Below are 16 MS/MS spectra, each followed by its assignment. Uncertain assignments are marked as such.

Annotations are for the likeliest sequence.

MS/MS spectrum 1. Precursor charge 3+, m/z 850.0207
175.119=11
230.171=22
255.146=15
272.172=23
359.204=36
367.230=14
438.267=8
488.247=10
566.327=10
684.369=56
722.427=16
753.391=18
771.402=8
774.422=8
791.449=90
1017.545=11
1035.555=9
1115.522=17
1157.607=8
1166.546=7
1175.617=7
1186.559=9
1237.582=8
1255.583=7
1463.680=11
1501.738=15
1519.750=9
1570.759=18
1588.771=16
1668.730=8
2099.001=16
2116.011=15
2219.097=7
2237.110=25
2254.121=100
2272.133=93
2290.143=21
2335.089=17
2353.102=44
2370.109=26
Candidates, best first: none found

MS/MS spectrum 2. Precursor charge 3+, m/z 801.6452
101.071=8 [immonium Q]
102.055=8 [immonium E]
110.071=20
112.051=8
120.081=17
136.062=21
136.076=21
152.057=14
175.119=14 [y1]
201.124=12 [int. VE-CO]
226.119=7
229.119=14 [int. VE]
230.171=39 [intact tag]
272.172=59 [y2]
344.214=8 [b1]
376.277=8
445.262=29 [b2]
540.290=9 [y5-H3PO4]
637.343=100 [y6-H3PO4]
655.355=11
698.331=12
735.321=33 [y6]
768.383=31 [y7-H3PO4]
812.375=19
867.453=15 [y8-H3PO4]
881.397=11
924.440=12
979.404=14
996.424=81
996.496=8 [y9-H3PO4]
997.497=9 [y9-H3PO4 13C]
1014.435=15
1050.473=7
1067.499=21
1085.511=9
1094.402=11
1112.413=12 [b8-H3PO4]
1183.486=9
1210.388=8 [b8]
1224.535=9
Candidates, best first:
1. [+229.1629]-NTS[+79.9663]S[+79.9663]DNSDVEVMPAQS[+79.9663]PR	weak, 50%
2. [+229.1629]-NTSS[+79.9663]DNS[+79.9663]DVEVMPAQS[+79.9663]PR	very weak, 25%
3. [+229.1629]-NTS[+79.9663]SDNS[+79.9663]DVEVMPAQS[+79.9663]PR	very weak, 20%
Too few site-determining ions to place the modification firmly.

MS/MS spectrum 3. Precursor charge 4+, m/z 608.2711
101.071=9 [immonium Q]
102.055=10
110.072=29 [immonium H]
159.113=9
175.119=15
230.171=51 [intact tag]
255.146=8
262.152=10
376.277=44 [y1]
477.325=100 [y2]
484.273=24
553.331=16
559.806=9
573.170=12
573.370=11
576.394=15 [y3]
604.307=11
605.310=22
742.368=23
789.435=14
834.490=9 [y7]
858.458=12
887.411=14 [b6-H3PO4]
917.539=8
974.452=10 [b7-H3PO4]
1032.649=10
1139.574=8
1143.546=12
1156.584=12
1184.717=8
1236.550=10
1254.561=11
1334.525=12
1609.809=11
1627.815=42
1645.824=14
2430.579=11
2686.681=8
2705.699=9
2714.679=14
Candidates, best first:
1. [+229.1629]-GRAS[+79.9663]S[+79.9663]HSS[+79.9663]QTQGGGSVTK[+229.1629]	very weak, 35%
2. [+229.1629]-GRAS[+79.9663]S[+79.9663]HSSQT[+79.9663]QGGGSVTK[+229.1629]	very weak, 10%
3. [+229.1629]-GRAS[+79.9663]SHS[+79.9663]S[+79.9663]QTQGGGSVTK[+229.1629]	very weak, 10%
4. [+229.1629]-GRAS[+79.9663]S[+79.9663]HS[+79.9663]SQTQGGGSVTK[+229.1629]	very weak, 10%
Too few site-determining ions to place the modification firmly.

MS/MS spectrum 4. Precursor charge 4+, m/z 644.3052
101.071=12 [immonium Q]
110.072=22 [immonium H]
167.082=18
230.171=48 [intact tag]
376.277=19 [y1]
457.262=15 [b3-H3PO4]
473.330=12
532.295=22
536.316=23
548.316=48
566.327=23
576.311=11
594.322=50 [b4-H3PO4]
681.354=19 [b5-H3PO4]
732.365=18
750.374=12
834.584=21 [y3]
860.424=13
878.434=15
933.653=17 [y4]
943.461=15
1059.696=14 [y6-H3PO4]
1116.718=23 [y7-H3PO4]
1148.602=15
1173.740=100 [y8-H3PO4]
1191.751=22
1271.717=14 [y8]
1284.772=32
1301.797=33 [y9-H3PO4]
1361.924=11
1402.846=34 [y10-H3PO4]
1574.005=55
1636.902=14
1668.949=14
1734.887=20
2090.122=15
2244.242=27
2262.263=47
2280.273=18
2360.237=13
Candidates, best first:
1. [+229.1629]-ASS[+79.9663]HSS[+79.9663]QTQGGGS[+79.9663]VTK[+229.1629]K[+229.1629]	weak, 40%
2. [+229.1629]-AS[+79.9663]SHSS[+79.9663]QTQGGGS[+79.9663]VTK[+229.1629]K[+229.1629]	very weak, 35%
3. [+229.1629]-ASSHS[+79.9663]S[+79.9663]QTQGGGS[+79.9663]VTK[+229.1629]K[+229.1629]	very weak, 5%
Too few site-determining ions to place the modification firmly.

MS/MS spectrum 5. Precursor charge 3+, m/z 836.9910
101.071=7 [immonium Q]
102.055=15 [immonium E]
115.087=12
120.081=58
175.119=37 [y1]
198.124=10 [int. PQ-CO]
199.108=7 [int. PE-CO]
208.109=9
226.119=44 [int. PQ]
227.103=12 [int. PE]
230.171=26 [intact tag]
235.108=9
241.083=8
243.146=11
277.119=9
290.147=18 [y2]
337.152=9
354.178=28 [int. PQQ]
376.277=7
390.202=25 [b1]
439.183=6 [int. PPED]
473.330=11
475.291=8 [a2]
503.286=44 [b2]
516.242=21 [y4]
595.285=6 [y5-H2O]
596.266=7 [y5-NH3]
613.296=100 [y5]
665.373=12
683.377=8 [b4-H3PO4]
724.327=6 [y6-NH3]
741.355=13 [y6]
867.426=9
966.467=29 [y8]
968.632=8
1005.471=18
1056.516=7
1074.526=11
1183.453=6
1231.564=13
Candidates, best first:
1. [+229.1629]-C[+57.0215]LPT[+79.9663]S[+79.9663]DSS[+79.9663]PEPQQPPEDR	very weak, 30%
2. [+229.1629]-C[+57.0215]LPT[+79.9663]SDS[+79.9663]S[+79.9663]PEPQQPPEDR	very weak, 30%
3. [+229.1629]-C[+57.0215]LPTS[+79.9663]DS[+79.9663]S[+79.9663]PEPQQPPEDR	very weak, 25%
4. [+229.1629]-C[+57.0215]LPT[+79.9663]S[+79.9663]DS[+79.9663]SPEPQQPPEDR	very weak, 10%
Too few site-determining ions to place the modification firmly.

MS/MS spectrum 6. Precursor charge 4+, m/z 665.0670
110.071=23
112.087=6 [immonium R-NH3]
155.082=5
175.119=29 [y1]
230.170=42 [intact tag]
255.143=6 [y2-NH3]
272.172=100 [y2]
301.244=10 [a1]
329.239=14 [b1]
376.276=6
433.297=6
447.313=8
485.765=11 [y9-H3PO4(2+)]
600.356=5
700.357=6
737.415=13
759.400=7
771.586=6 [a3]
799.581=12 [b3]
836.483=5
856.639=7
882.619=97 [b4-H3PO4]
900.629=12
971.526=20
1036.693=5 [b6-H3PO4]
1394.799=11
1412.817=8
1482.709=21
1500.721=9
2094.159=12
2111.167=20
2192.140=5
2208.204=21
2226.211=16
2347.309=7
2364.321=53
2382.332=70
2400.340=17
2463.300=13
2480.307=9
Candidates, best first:
1. [+229.1629]-VLK[+229.1629]T[+79.9663]PGC[+57.0215]QS[+79.9663]PGVGRYS[+79.9663]PR	moderate, 80%
2. [+229.1629]-VLK[+229.1629]TPGC[+57.0215]QS[+79.9663]PGVGRY[+79.9663]S[+79.9663]PR	very weak, 5%
Too few site-determining ions to place the modification firmly.

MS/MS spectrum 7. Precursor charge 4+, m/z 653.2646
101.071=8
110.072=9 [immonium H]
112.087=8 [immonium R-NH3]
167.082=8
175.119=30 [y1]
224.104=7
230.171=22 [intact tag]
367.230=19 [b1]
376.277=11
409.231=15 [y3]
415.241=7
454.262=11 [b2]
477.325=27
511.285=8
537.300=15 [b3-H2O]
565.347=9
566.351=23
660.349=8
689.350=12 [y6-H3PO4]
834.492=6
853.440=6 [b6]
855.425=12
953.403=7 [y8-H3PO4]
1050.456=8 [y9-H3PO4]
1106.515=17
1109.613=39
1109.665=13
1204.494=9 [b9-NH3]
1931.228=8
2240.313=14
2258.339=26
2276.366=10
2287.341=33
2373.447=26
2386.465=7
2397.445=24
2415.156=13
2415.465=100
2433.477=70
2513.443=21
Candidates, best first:
1. [+229.1629]-HSTPSNSS[+79.9663]NPSGPPS[+79.9663]PNS[+79.9663]PHR	very weak, 35%
2. [+229.1629]-HSTPSNS[+79.9663]SNPSGPPS[+79.9663]PNS[+79.9663]PHR	very weak, 30%
3. [+229.1629]-HSTPSNSSNPS[+79.9663]GPPS[+79.9663]PNS[+79.9663]PHR	very weak, 10%
4. [+229.1629]-HST[+79.9663]PSNSSNPSGPPS[+79.9663]PNS[+79.9663]PHR	very weak, 10%
Too few site-determining ions to place the modification firmly.

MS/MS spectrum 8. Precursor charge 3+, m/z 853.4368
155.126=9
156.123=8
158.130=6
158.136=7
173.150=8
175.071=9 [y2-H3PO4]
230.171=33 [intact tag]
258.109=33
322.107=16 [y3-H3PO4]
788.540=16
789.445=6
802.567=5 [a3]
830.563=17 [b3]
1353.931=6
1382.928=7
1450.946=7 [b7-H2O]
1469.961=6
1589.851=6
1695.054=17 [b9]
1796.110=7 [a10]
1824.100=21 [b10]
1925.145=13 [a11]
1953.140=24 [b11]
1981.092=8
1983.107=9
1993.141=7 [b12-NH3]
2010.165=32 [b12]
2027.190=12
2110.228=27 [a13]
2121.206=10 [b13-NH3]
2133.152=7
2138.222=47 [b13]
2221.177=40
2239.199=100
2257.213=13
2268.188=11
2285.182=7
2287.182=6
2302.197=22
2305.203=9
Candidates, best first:
1. [+229.1629]-SK[+229.1629]RPPK[+229.1629]SPEEEGQM[+15.9949]S[+79.9663]S via the M+1 peak	moderate, 65%
2. [+229.1629]-SK[+229.1629]RPPK[+229.1629]SPEEEGQM[+15.9949]SS[+79.9663] via the M+1 peak	very weak, 10%
Too few site-determining ions to place the modification firmly.

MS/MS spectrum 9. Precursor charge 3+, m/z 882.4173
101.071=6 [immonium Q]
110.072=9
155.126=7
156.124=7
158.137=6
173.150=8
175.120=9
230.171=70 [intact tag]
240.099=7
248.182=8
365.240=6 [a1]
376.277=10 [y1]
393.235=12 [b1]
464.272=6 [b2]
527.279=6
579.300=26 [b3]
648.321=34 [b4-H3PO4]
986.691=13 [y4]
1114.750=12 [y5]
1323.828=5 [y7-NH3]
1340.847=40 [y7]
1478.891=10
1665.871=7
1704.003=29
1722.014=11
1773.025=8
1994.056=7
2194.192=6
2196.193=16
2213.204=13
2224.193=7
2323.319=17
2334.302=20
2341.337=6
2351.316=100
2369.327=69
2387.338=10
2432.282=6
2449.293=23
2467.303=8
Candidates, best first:
1. [+229.1629]-YADS[+79.9663]PGAS[+79.9663]S[+79.9663]PEQPK[+229.1629]RK[+229.1629]	very strong, 98%

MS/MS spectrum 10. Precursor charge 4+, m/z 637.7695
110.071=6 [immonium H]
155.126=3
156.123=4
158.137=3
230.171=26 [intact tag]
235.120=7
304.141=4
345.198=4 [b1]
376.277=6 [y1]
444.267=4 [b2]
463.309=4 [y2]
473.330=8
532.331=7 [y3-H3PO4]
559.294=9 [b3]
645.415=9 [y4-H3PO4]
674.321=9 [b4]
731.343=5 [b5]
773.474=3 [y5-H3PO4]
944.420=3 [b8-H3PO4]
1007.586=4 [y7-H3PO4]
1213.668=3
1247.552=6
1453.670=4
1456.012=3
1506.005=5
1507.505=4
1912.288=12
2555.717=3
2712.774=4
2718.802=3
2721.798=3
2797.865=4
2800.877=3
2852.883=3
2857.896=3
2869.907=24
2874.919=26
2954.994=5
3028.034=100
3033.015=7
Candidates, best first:
1. [+229.1629]-DVDDGSGS[+79.9663]PHS[+79.9663]PHQLS[+79.9663]SK[+229.1629]	moderate, 80%
2. [+229.1629]-DVDDGS[+79.9663]GSPHS[+79.9663]PHQLS[+79.9663]SK[+229.1629]	very weak, 15%
Too few site-determining ions to place the modification firmly.

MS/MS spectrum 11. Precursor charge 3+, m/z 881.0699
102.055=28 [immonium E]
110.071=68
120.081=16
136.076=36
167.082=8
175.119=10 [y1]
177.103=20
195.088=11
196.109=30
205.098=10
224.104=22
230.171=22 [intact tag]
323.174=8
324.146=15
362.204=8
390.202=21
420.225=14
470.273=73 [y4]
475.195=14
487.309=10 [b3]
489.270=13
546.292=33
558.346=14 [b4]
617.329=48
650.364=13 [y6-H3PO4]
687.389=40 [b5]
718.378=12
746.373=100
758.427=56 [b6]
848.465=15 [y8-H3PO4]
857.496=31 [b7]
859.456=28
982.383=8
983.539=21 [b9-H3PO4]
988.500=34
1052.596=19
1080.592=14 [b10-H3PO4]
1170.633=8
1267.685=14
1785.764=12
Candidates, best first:
1. [+229.1629]-GSLAEAVGS[+79.9663]PPPAAT[+79.9663]PTPT[+79.9663]PPTR	strong, 85%
2. [+229.1629]-GSLAEAVGS[+79.9663]PPPAAT[+79.9663]PT[+79.9663]PTPPTR	very weak, 10%
Too few site-determining ions to place the modification firmly.

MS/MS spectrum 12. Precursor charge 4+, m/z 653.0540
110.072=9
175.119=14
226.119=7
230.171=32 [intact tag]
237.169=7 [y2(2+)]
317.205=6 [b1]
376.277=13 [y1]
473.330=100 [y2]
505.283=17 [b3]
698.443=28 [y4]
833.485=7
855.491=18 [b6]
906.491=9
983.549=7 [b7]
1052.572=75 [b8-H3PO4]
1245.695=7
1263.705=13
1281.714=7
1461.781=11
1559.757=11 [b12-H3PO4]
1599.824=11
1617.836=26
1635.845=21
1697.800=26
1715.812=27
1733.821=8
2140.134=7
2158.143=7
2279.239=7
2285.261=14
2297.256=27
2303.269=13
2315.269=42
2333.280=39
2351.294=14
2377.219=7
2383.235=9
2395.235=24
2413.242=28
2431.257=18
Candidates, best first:
1. [+229.1629]-SSTPPRQS[+79.9663]PS[+79.9663]RSSS[+79.9663]PQPK[+229.1629]	very weak, 30%
2. [+229.1629]-SSTPPRQS[+79.9663]PSRS[+79.9663]SS[+79.9663]PQPK[+229.1629]	very weak, 25%
3. [+229.1629]-SSTPPRQS[+79.9663]PSRSS[+79.9663]S[+79.9663]PQPK[+229.1629]	very weak, 15%
4. [+229.1629]-SSTPPRQS[+79.9663]PS[+79.9663]RSS[+79.9663]SPQPK[+229.1629]	very weak, 5%
Too few site-determining ions to place the modification firmly.

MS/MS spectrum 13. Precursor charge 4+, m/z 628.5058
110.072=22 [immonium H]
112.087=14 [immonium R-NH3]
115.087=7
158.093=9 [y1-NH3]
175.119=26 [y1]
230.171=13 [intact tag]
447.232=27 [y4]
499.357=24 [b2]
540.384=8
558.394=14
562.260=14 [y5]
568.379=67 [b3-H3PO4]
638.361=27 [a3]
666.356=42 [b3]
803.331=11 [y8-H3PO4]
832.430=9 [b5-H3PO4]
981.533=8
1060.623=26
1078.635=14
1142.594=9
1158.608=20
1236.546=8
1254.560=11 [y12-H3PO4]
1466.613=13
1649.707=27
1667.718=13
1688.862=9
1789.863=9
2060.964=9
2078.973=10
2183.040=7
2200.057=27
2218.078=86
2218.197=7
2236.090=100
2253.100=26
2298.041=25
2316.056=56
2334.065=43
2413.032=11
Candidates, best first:
1. [+229.1629]-LRS[+79.9663]PS[+79.9663]NDSAHRS[+79.9663]GDDQSGR	weak, 50%
2. [+229.1629]-LRS[+79.9663]PS[+79.9663]NDS[+79.9663]AHRSGDDQSGR	very weak, 20%
3. [+229.1629]-LRS[+79.9663]PSNDS[+79.9663]AHRS[+79.9663]GDDQSGR	very weak, 15%
Too few site-determining ions to place the modification firmly.

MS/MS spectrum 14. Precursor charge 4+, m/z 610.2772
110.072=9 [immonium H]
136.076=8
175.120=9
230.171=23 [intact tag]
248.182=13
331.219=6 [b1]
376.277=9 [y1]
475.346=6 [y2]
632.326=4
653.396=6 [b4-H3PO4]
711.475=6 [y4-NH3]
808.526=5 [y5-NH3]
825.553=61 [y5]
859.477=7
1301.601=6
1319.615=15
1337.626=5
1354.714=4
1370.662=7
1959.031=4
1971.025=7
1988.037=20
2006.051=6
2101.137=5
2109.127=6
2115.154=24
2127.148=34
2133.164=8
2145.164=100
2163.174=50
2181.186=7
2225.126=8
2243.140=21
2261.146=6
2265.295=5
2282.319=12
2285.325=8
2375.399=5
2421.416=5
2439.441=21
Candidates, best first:
1. [+229.1629]-TPS[+79.9663]RHS[+79.9663]C[+57.0215]SGSS[+79.9663]PPRVK[+229.1629]	very weak, 20%
2. [+229.1629]-TPS[+79.9663]RHSC[+57.0215]S[+79.9663]GSS[+79.9663]PPRVK[+229.1629]	very weak, 15%
3. [+229.1629]-TPS[+79.9663]RHSC[+57.0215]SGS[+79.9663]S[+79.9663]PPRVK[+229.1629]	very weak, 10%
4. [+229.1629]-TPSRHS[+79.9663]C[+57.0215]S[+79.9663]GSS[+79.9663]PPRVK[+229.1629]	very weak, 10%
Too few site-determining ions to place the modification firmly.

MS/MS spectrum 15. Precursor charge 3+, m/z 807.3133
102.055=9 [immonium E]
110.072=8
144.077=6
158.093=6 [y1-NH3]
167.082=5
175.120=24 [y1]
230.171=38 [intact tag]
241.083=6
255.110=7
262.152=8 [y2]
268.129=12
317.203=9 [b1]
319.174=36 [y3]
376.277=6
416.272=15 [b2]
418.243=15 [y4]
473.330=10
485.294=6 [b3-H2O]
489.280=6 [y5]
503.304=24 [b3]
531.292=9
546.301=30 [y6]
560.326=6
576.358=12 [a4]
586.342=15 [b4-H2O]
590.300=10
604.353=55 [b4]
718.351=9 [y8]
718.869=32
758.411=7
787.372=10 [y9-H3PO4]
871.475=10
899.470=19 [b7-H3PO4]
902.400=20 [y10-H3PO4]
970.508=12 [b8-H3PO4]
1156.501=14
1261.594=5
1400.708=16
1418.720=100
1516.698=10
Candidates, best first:
1. [+229.1629]-SVSTPS[+79.9663]EAGS[+79.9663]QDS[+79.9663]GDGAVGSR	strong, 95%

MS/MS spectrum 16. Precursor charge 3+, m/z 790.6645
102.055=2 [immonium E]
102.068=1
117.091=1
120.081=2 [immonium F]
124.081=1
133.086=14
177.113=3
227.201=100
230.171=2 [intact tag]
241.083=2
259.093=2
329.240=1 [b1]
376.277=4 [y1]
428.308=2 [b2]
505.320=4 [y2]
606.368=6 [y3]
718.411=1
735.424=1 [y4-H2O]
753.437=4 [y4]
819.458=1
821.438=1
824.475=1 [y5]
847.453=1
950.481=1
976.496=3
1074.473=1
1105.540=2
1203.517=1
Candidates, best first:
1. [+229.1629]-VVS[+79.9663]S[+79.9663]TS[+79.9663]EEEEAFTEK[+229.1629]	very weak, 35%
2. [+229.1629]-VVS[+79.9663]ST[+79.9663]S[+79.9663]EEEEAFTEK[+229.1629]	very weak, 20%
3. [+229.1629]-VVS[+79.9663]S[+79.9663]T[+79.9663]SEEEEAFTEK[+229.1629]	very weak, 20%
4. [+229.1629]-VVSS[+79.9663]T[+79.9663]S[+79.9663]EEEEAFTEK[+229.1629]	very weak, 15%
Too few site-determining ions to place the modification firmly.

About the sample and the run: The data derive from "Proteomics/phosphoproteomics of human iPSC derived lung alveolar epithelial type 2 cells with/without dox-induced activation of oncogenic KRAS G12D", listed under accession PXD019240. The material is from Homo sapiens. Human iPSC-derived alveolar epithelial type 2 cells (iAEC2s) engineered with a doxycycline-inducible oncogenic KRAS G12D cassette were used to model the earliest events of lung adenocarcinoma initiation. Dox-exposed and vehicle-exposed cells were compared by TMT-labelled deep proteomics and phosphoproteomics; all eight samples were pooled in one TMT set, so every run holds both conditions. Protein cleavage by trypsin. The instrument was Q Exactive HF-X. Multiply charged fragments may be listed at their singly charged m/z, since the data were charge-deconvoluted.